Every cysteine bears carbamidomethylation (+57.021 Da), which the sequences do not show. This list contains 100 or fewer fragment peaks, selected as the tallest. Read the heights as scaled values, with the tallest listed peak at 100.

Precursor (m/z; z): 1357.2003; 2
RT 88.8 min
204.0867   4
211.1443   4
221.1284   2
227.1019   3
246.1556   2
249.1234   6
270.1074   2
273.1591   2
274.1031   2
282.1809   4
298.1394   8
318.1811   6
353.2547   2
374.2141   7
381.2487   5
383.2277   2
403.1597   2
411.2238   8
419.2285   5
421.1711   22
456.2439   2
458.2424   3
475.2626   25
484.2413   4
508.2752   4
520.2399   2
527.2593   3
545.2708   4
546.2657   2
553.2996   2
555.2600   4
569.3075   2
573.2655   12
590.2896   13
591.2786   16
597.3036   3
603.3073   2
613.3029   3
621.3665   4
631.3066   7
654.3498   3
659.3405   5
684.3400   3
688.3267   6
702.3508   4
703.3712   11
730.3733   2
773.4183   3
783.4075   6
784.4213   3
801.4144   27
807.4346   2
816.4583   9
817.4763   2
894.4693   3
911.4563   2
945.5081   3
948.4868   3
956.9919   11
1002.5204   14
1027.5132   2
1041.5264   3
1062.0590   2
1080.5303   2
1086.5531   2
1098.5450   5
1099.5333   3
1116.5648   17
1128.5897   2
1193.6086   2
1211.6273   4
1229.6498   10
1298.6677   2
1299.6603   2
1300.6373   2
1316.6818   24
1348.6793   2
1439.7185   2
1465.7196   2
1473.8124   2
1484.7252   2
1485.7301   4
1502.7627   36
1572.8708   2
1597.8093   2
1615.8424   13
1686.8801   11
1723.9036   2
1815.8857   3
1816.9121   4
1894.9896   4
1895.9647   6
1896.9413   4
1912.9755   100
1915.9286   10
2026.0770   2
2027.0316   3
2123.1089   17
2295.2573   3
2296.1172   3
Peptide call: AVFTGDPIPEAIWSLNGEIIDTGAAR (confidence 99%)
Molecular formula: C122H189N31O39 | Precursor mass error: +3.7 ppm | Explained intensity: 78% | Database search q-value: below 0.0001 | Observed mass: 2712.386 Da
Matched peaks: y18 = 1912.9755, y14 = 1502.7627, b8 = 801.4144, y5 = 475.2626, y13 = 1316.6818, int(FTGD) = 421.1711, y11 = 1116.5648, y20 = 2123.1089, b6 = 591.2786, y10 = 1002.5204, y15 = 1615.8424, y6 = 590.2896, b6-H2O = 573.2655, y7 = 703.3712, y18²⁺ = 956.9919, y16 = 1686.8801, y12 = 1229.6498, y8 = 816.4583, int(IPEA) = 411.2238, int(PEA) = 298.1394, y4 = 374.2141, b3 = 318.1811, y18-NH3 = 1895.9647, b8-H2O = 783.4075, int(FT) = 249.1234, b7 = 688.3267, b11 = 1098.5450, b4 = 419.2285, b12 = 1211.6273, int(PI) = 211.1443, y14-NH3 = 1485.7301, int(PIPEA) = 508.2752, y11-NH3 = 1099.5333, y18-NH3²⁺ = 948.4868, int(PEAIW) = 597.3036, a8 = 773.4183, int(PE) = 227.1019, y9 = 945.5081, b5-H2O = 458.2424, b10 = 1027.5132, y20²⁺ = 1062.0590, int(TGD) = 274.1031, b11-H2O = 1080.5303, y13-NH3 = 1299.6603, y19 = 2026.0770, prec-NH3²⁺ = 1348.6793, y2 = 246.1556, y13-H2O = 1298.6677, int(FT-CO) = 221.1284, int(GDP) = 270.1074, b12-H2O = 1193.6086

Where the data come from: Sample species: Nasonia vitripennis. Tissues crushed in liquid nitrogen, lysed in PBS with 0.1% SDS and protease inhibitors; 15 µg short-run SDS-PAGE, single band in-gel reduced, alkylated, trypsin-digested; label-free nanoLC-MS/MS on Q Exactive HF. Digestion protease: trypsin. Source instrument: Q Exactive HF.